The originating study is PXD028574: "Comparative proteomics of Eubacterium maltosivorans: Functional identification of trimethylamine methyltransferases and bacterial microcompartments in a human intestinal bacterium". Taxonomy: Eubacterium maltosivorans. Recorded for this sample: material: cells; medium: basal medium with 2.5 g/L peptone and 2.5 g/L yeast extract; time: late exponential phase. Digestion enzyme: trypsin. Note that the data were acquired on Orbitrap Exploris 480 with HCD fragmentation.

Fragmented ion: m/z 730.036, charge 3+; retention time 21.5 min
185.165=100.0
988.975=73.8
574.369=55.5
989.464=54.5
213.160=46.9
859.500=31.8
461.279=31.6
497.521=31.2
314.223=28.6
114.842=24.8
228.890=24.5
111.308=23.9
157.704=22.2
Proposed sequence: VIYMEDKYADTDAVIASKR [60%]
Identified fragments: a2 = 185.165; b2 = 213.160; y4 = 461.279; y5 = 574.369; y8 = 859.500